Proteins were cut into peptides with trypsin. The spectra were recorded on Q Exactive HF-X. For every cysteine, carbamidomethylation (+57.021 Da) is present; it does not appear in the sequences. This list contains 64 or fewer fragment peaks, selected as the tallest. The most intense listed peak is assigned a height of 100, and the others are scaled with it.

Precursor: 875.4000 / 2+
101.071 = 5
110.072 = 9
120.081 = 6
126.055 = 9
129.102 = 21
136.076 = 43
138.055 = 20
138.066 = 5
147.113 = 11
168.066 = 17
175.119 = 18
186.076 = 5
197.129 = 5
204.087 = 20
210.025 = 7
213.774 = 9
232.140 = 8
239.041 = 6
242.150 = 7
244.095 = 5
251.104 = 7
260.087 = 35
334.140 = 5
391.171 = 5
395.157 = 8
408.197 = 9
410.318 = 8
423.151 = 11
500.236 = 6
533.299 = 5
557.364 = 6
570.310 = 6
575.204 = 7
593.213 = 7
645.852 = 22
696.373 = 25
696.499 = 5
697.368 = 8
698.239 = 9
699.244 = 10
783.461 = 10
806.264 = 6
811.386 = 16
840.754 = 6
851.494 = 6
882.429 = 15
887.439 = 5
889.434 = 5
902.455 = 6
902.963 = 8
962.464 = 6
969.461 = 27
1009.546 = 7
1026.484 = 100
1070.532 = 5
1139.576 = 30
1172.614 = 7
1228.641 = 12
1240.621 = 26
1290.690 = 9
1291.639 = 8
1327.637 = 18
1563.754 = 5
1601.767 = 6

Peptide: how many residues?
Residue count: 17.

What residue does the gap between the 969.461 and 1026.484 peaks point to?
Observed difference: 57.023. Matching residue: glycine (G). Residue mass: 57.021.

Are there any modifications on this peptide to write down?
None.

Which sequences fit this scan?
* SGDYSTLGSSDFSTLGR (99%)

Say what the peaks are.
175.12 is y1; 232.14 is y2; 533.30 is y5; 882.43 is y8; 969.46 is y9; 1026.48 is y10; 1139.58 is y11; 1240.62 is y12; 1327.64 is y13; 260.09 is b3; 423.15 is b4; 593.21 is b6-H2O; 395.16 is a4; 251.10 is YS internal; 120.08 is imm F; 136.08 is imm Y

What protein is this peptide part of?
Ankyrin (DPMN_032706, A0A9D4RKC4, Dreissena polymorpha), residues 947 to 963.